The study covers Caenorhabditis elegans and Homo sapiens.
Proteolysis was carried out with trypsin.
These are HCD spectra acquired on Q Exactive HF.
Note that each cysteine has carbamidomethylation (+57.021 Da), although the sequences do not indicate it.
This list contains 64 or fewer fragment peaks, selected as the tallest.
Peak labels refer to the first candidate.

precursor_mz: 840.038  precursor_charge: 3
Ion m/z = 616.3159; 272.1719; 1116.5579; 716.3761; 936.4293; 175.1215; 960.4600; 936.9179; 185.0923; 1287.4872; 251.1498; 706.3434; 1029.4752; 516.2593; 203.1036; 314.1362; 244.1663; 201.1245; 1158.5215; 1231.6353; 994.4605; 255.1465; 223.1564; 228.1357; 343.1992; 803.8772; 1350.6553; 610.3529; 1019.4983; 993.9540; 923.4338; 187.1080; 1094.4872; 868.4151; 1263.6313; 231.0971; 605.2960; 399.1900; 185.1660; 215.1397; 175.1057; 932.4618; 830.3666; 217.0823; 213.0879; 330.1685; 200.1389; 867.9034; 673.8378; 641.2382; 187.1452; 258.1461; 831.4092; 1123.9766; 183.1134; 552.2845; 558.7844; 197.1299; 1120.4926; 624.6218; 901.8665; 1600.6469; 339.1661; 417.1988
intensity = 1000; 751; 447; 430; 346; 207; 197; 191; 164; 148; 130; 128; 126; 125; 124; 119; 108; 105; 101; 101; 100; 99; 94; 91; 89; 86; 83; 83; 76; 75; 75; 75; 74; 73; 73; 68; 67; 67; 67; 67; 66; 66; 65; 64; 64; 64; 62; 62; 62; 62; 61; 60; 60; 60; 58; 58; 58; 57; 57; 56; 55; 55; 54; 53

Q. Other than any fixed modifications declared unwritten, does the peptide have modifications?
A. Modifications to report: none.

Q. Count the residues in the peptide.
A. The peptide is 21 residues long.

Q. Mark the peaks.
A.
y10++	616.3159
y2	272.1719
y9-H2O	1116.5579
y6	716.3761
y15++	936.4293
y1	175.1215
b2-H2O	185.0923
b11	1287.4872
y17++	1029.4752
internal DPFR	516.2593
b2	203.1036
b3-H2O	314.1362
y19++	1158.5215
y10	1231.6353
y16++ isotope	994.4605
y2-NH3	255.1465
y13++	803.8772
y16++	993.9540
internal TE	231.0971
a2	175.1057
internal DP	213.0879
y14++	867.9034
y11++	673.8378
y7	831.4092
b19++	1123.9766
y9-H2O++	558.7844
b15++	901.8665

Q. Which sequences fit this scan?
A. TTEEADHQMEDPFRDPFAEPR [near certain]

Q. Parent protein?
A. EGF-like domain-containing protein (gldi-2, Q7JP80, Caenorhabditis elegans), residues 865 to 885.

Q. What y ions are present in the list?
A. y1, y2, y6, y7, y10, y11, y13, y14, y15, y16, y17 and y19.

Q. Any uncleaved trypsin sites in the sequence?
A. 1, after R14.